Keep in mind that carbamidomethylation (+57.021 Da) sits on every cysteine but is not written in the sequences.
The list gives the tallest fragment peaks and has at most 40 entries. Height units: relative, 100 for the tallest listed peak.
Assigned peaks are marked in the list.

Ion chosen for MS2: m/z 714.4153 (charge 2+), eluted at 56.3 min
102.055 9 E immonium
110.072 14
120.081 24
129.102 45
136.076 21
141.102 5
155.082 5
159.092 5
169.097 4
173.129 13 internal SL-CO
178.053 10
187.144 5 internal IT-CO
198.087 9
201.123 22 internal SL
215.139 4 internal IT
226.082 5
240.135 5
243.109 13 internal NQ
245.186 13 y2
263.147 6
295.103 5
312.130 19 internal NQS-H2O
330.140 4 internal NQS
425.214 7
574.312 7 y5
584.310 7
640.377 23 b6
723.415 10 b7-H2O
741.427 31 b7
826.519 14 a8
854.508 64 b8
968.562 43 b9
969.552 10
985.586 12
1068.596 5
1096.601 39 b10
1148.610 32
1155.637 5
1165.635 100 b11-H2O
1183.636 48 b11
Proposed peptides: {"AGIREITINQSLL": 0.99}
Modifications: none
Molecular formula: C62H110N18O20
Precursor error: +1.2 ppm
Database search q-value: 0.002
Source protein: Keratin, type II cytoskeletal 7 (Krt7, Q9DCV7)
Position in protein: 55-67
Precursor neutral mass: 1426.816 Da
Order not fixed by the main ion series: A1-I6

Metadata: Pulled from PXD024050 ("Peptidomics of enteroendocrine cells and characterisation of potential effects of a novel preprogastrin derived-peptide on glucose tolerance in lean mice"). The sample was taken from Mus musculus. Enzyme field: none; sample not digested. Measurements were performed with Q Exactive as the instrument.